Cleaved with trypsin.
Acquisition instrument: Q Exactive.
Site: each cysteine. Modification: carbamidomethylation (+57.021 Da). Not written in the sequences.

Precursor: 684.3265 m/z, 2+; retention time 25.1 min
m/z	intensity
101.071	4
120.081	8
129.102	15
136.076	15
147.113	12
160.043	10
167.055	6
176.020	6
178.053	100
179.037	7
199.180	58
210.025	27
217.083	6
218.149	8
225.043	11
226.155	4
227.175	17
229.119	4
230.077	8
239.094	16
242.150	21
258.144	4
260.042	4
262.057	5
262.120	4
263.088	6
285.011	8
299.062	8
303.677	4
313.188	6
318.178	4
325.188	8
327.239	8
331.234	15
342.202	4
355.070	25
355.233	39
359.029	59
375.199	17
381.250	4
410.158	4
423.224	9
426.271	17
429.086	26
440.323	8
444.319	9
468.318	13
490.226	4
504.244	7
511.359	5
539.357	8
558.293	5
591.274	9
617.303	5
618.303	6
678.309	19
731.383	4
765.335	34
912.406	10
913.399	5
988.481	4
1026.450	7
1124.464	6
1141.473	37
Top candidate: IIDNFSSSEGGNK
Est. probability: 0.99
Modifications: none; Theoretical neutral mass: 1366.6365 Da; Precursor mass error: +1.4 ppm; Bond coverage: 10 of 12; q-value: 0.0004; Precursor neutral mass: 1366.638 Da; Stretches of unproven order: G11-N12
Ions assigned:
  120.081 imm. F
  129.102 y1-H2O
  147.113 y1
  199.180 a2
  227.175 b2
  318.178 y3
  342.202 b3
  375.199 y4
  504.244 y5
  591.274 y6
  678.309 y7
  765.335 y8
  912.406 y9
  1026.450 y10
  1124.464 y11-NH3
  1141.473 y11